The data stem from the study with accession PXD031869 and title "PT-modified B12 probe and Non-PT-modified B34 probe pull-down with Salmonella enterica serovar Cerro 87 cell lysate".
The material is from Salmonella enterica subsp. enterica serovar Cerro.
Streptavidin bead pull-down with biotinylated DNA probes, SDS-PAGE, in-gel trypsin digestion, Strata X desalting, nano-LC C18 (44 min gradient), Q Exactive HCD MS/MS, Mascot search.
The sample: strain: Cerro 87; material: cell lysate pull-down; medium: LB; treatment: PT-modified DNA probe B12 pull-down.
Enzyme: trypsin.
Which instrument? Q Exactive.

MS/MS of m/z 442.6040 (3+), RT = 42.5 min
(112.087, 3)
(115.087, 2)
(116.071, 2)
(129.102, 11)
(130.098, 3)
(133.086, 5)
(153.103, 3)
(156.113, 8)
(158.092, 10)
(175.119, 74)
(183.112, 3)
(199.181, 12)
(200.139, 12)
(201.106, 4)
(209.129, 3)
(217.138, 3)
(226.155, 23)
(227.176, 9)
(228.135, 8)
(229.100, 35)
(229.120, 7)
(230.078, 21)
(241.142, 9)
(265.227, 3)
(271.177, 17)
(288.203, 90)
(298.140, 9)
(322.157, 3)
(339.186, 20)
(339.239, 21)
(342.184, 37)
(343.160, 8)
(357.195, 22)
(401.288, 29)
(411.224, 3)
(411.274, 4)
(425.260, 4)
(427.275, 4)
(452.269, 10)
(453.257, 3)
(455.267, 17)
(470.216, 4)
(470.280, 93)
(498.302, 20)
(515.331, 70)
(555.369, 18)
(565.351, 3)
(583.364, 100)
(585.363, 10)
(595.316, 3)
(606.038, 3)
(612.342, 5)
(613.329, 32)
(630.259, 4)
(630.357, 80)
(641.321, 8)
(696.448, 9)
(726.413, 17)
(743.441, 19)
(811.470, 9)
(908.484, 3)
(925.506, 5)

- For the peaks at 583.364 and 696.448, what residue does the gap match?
  A difference of 113.084 is observed; it matches leucine or isoleucine (L/I), residue mass 113.084.

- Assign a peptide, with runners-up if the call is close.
  KPMILLDNILR
Conf.: 99%

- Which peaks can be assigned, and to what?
  R-NH3 immonium (112.087), y1-NH3 (158.092), y1 (175.119), int IL-CO (199.181), int NI-CO (200.139), int PM-CO (201.106), b2-NH3 (209.129), b2 (226.155), int IL (227.176), int NI (228.135), int PM (229.100), int LD (229.120), int DN (230.078), y2-NH3 (271.177), y2 (288.203), b3-H2O (339.186), int PMI (342.184), int LDN (343.160), b3 (357.195), y3 (401.288), b4-H2O (452.269), b4-NH3 (453.257), int PMIL (455.267), b4 (470.280), y4-NH3 (498.302), y4 (515.331), a5 (555.369), b5-H2O (565.351), b5 (583.364), y5-H2O (612.342), y5-NH3 (613.329), y5 (630.357), b6 (696.448), y6-NH3 (726.413), y6 (743.441), b7 (811.470), b8-NH3 (908.484)

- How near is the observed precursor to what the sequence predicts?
  Computed m/z 442.6040, giving +0.1 ppm error.

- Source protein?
  Polyphosphate kinase (ppk, O86090, Salmonella typhimurium), residues 194 to 204 (not unique: other genes encoding it, 4).